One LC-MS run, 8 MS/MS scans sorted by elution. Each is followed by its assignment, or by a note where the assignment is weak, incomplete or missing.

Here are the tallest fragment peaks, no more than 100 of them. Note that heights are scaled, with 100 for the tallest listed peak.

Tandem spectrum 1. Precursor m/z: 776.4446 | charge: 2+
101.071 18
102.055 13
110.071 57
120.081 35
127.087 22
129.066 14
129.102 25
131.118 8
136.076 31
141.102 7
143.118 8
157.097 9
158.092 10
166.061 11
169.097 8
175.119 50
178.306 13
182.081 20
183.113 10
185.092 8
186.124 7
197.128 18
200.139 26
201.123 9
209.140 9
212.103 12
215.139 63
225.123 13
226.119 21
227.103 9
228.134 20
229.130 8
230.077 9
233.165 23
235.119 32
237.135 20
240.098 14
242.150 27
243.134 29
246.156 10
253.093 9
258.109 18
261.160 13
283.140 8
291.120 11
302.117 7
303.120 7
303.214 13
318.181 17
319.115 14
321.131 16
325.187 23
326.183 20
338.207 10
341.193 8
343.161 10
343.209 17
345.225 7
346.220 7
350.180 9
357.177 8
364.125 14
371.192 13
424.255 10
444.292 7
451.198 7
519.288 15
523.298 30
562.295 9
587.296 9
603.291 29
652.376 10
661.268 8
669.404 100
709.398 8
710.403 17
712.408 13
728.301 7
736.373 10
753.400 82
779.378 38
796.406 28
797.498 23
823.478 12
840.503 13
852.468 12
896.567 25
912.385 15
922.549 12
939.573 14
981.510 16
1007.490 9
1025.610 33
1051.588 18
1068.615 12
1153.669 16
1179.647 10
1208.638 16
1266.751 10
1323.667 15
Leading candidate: EILQEVK(carb)PQVVAR, probability 0.90
Identified fragments:
mz,ion
669.404,y6
215.139,a2
175.119,y1
243.134,b2
325.187,int PQV
101.071,immonium Q
1051.588,y9-NH3
939.573,y8
102.055,a1
371.192,int LQE
225.123,b2-H2O
840.503,y7
1068.615,y9
823.478,y7-NH3
922.549,y8-NH3
652.376,y6-NH3
338.207,b3-H2O
424.255,int PQVV
246.156,y2
1179.647,y10-NH3
158.092,y1-NH3
229.130,y2-NH3
357.177,int QEV
345.225,y3
444.292,y4

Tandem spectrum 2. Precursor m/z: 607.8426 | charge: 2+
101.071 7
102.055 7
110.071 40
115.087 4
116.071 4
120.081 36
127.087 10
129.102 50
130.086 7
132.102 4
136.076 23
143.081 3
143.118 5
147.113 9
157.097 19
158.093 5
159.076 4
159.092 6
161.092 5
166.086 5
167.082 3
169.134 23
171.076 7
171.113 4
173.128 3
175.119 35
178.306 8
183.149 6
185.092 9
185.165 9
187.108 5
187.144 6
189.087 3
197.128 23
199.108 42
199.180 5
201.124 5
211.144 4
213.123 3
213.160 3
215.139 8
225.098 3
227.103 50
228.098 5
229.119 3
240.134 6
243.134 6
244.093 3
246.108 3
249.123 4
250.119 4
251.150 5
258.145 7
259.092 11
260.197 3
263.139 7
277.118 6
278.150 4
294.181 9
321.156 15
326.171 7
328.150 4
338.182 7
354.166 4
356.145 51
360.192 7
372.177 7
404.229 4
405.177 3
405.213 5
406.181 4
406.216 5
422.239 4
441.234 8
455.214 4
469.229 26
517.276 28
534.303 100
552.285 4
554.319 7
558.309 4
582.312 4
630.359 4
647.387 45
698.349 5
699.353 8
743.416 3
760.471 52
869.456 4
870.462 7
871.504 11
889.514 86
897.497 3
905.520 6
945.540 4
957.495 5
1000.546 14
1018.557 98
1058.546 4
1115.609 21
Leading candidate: VPEELLPVYR, probability 0.99
Identified fragments:
mz,ion
534.303,y4
1018.557,y8
889.514,y7
760.471,y6
356.145,int PEE
227.103,int PE
647.387,y5
199.108,int PE-CO
175.119,y1
517.276,y4-NH3
469.229,int PEEL
169.134,a2
197.128,b2
136.076,immonium Y
1115.609,y9
321.156,y2-NH3
1000.546,y8-H2O
259.092,int EE
871.504,y7-H2O
215.139,int EL-CO
263.139,int VY
102.055,immonium E
372.177,int EEL
360.192,int PVY
326.171,b3
338.182,y2
183.149,int LP-CO
243.134,int EL
158.093,y1-NH3
558.309,y9^2
354.166,int EEL-H2O
211.144,int LP
455.214,b4
630.359,y5-NH3
582.312,int PEELL

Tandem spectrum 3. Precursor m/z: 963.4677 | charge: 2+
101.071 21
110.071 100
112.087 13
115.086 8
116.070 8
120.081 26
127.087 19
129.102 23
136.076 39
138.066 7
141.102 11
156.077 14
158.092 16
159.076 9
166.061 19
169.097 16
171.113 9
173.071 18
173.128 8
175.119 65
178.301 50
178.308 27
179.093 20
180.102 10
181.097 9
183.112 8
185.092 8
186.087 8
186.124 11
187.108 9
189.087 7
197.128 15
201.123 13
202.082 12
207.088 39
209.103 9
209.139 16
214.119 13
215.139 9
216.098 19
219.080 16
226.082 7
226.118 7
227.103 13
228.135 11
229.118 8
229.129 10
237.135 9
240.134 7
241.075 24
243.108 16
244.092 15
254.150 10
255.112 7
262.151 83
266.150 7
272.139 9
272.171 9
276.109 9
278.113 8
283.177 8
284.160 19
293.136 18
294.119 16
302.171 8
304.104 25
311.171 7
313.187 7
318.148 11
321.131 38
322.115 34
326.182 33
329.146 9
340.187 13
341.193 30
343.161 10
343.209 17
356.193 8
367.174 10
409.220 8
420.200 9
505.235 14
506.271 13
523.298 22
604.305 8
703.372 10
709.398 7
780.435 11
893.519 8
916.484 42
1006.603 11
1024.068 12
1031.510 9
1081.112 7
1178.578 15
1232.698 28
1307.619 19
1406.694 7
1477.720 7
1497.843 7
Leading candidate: TSIM(ox)AVEFDGGVVVGADSR, probability 0.99
Identified fragments:
mz,ion
262.151,y2
175.119,y1
916.484,y10
120.081,immonium F
284.160,b3-H2O
1307.619,y13
158.092,y1-NH3
1178.578,y12
244.092,int GAD
505.235,y5
112.087,immonium R-NH3
214.119,int GGV
228.135,int VGA
318.148,int M(ox)AV
343.161,int VGAD
703.372,y7
1031.510,y11
329.146,int DGGV
302.171,b3
604.305,y6
1406.694,y14
189.087,b2
313.187,int GGVV
1477.720,y15

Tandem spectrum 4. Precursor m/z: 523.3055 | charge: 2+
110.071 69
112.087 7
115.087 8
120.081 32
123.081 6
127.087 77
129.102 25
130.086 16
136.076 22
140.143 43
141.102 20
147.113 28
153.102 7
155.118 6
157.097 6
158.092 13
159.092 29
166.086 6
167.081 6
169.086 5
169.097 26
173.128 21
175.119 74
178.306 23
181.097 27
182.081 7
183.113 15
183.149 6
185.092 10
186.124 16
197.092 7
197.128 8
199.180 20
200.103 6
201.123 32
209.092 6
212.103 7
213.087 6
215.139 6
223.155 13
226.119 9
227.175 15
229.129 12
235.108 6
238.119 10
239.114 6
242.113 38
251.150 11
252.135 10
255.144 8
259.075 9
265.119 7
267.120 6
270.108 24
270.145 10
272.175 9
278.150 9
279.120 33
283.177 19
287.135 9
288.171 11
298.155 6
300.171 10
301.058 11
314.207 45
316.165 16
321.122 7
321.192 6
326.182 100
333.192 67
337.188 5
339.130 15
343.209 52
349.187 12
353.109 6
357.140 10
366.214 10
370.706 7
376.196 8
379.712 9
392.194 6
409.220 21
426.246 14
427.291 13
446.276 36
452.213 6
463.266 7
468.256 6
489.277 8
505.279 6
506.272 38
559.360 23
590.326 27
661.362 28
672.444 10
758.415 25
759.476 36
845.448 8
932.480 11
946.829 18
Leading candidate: DK(carb)SLILWK, probability 0.90
Identified fragments:
mz,ion
333.192,y2
759.476,y6
446.276,y3
159.092,immonium W
147.113,y1
129.102,y1-H2O
270.108,b2-NH3
559.360,y4
130.086,y1-NH3
316.165,y2-NH3
357.140,b3-NH3
672.444,y5
287.135,b2

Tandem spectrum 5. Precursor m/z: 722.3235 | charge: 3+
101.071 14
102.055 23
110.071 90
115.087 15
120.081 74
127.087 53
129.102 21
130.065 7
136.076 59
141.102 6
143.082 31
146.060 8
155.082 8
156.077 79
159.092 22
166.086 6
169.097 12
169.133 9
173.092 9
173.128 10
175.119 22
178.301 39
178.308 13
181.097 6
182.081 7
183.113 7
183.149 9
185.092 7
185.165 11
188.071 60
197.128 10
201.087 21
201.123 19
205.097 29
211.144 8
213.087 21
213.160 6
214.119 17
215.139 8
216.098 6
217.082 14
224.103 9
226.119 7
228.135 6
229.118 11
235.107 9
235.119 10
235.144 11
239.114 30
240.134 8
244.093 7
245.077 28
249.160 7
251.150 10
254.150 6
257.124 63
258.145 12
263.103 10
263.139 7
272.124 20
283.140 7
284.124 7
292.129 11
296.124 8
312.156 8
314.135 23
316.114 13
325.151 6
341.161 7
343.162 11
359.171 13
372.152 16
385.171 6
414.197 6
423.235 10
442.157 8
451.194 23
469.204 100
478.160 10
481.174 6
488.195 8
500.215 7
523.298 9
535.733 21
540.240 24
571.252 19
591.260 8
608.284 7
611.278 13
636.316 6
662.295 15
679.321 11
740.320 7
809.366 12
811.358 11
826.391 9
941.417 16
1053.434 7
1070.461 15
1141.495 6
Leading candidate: AAFK(carb)M(ox)AFDEAAAAAEAAPDTH, probability 0.55; else (carb)-AAFKM(ox)AFDEAAAAAEAAPDTH, probability 0.25
Identified fragments under the best match:
mz,ion
469.204,y4
110.071,immonium H
156.077,y1
120.081,immonium F
257.124,y2
143.082,b2
239.114,y2-H2O
245.077,int DE
540.240,y5
102.055,immonium E
451.194,y4-H2O
314.135,int PDT
213.087,int PD
535.733,b9^2
201.087,int EA
272.124,int EAA
571.252,b10^2
214.119,int AAA
941.417,b8
372.152,y3
115.087,a2
1070.461,b9
662.295,b6-NH3
217.082,int DT
611.278,y6
316.114,int DEA
169.097,int AP
809.366,b7-NH3
679.321,b6
343.162,int EAAA
811.358,y8
263.103,int FD
235.107,y4^2
826.391,b7
173.092,int EA-CO
296.124,int PDT-H2O
591.260,b5-NH3
240.134,int AAP
608.284,b5
185.092,int PD-CO
740.320,y7
1053.434,b9-NH3
284.124,int APD
141.102,int AP-CO
481.174,int M(ox)AFD
1141.495,b10
385.171,int APDT

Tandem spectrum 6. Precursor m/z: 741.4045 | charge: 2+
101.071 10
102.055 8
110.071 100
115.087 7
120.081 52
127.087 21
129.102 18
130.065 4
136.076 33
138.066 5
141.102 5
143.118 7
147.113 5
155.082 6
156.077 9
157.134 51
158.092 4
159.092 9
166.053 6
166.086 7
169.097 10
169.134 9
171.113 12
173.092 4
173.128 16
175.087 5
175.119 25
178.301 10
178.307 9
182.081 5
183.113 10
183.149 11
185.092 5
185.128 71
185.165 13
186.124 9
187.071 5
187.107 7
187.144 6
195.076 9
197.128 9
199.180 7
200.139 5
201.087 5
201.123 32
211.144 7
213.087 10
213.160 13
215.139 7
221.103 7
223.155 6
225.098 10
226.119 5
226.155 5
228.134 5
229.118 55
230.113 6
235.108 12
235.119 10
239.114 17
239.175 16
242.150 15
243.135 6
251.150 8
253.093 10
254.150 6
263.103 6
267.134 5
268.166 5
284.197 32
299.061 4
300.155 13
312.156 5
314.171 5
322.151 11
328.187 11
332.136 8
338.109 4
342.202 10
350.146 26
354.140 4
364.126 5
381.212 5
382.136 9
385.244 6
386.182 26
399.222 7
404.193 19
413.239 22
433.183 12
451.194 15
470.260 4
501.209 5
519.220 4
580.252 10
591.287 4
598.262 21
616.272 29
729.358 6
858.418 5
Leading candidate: ALVEVLGALPDHTF, probability 0.99
Identified fragments:
mz,ion
110.071,immonium H
185.128,b2
120.081,immonium F
157.134,a2
284.197,b3
616.272,y5
386.182,y3-H2O
350.146,int PDH
413.239,b4
598.262,y5-H2O
404.193,y3
242.150,int LGA
451.194,int PDHT
328.187,int VEV
342.202,int LVE
102.055,immonium E
166.086,y1
399.222,int EVLG
385.244,a4
729.358,y6
501.209,y4-H2O
267.134,y2
354.140,int DHT
519.220,y4

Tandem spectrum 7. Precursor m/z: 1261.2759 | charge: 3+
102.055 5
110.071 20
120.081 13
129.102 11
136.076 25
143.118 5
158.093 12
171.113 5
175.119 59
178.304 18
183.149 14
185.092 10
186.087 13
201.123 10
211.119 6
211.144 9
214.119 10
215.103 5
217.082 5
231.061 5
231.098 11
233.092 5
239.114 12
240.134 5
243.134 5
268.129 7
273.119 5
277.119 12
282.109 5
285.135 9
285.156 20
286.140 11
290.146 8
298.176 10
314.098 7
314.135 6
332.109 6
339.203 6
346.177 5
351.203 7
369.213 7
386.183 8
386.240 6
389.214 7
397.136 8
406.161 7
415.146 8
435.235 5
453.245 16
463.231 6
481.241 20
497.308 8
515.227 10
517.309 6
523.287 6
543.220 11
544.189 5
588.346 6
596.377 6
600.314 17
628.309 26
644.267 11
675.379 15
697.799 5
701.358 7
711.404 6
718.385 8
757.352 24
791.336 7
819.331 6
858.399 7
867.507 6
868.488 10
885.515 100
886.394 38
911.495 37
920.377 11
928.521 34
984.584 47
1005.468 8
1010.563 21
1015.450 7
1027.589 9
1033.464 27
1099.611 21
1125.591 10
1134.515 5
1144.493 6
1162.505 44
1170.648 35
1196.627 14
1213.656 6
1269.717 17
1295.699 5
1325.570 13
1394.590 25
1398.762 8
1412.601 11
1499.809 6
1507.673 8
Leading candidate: not identified

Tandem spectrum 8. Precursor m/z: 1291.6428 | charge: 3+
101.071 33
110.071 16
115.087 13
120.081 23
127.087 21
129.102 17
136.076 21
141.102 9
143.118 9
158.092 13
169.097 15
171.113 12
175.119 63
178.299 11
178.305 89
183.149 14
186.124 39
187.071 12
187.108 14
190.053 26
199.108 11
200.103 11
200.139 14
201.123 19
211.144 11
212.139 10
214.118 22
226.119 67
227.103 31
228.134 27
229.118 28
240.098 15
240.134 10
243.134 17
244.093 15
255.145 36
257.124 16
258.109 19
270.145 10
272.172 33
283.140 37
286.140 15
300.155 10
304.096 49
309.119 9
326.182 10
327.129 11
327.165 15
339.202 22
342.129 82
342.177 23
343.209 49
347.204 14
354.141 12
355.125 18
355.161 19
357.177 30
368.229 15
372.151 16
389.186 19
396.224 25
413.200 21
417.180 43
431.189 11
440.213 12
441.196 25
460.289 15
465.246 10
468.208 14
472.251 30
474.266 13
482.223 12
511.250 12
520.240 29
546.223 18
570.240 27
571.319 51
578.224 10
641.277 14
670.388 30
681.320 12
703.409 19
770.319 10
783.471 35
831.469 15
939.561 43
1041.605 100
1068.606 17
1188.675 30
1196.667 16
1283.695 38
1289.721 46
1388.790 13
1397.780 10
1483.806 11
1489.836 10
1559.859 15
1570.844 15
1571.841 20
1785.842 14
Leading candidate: SSQQM(ox)SVELLLPEDVEAEGLESSLSQEGVLVVEAPR via the M+2 peak, probability 0.90
Identified fragments:
mz,ion
342.129,int PED
175.119,y1
571.319,y5
343.209,y3
939.561,y9
1283.695,y12
255.145,y2-NH3
783.471,y7
272.172,y2
101.071,immonium Q
670.388,y6
472.251,y4
570.240,int PEDVE
441.196,int PEDV
1571.841,y15+i
258.109,int AEG
1068.606,y10
1196.667,y11
286.140,int EGV
1570.844,y15
240.098,int AEG-H2O
641.277,int PEDVEA
158.092,y1-NH3
1483.806,y14
431.189,b4
326.182,y3-NH3
578.224,b5
300.155,int VEA

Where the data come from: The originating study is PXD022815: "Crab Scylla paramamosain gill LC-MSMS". Sample: Scylla paramamosain. Digestion: trypsin. Instrument: Orbitrap Fusion Lumos, HCD.